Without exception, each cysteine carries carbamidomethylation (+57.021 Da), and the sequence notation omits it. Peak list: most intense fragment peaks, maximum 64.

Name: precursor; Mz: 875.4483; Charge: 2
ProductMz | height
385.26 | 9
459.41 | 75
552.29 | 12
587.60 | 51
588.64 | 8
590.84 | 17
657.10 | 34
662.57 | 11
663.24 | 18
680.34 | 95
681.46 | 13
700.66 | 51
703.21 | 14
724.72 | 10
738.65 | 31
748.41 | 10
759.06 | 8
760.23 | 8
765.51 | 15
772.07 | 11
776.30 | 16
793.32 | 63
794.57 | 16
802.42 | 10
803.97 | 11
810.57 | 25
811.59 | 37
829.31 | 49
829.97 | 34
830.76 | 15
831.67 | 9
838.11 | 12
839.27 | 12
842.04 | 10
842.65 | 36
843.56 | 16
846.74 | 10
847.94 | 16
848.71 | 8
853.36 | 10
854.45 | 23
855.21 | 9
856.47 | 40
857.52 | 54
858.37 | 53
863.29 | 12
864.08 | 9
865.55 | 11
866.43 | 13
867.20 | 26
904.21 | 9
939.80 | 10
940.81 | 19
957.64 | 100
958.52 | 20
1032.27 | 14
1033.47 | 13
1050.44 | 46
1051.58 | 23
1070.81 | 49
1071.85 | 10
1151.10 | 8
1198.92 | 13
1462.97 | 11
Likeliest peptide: [-17.0265]-QYYNQIQELKGNIR
Probability correct: 0.99
Modified residues: cyclisation to pyroglutamate on the N-terminus
Calculated mass: 1748.8846 Da
Bonds covered: 10 of 13
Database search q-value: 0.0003
Taxon: Trypanosoma brucei
Measured neutral mass: 1748.882 Da
Fragment matches: 385.26 (y(3)-NH3); 459.41 (y(4)); 552.29 (b(4)); 587.60 (y(5)); 588.64 (y(5) 13C); 657.10 (y(11)(2+)); 663.24 (b(5)-NH3); 680.34 (b(5)); 681.46 (b(5) 13C); 700.66 (y(6)); 738.65 (y(12)(2+)); 765.51 (a(6)); 776.30 (b(6)-NH3); 793.32 (b(6)); 829.31 (y(7)); 866.43 (parent-H2O(2+)); 957.64 (y(8)); 958.52 (y(8) 13C); 1050.44 (b(8)); 1051.58 (b(8) 13C); 1070.81 (y(9)); 1071.85 (y(9) 13C); 1198.92 (y(10)); 1462.97 (b(12))

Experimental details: Sample: Trypanosoma brucei. The sample: material: bloodstream-form cells, affinity-purified protein complexes; extract: tandem affinity purification eluate. Digestion of the proteins employed trypsin. The peptide ions were fragmented by CID; the mass spectrometer was LTQ Orbitrap. MS2 resolution: low (0.5 m/z tolerance).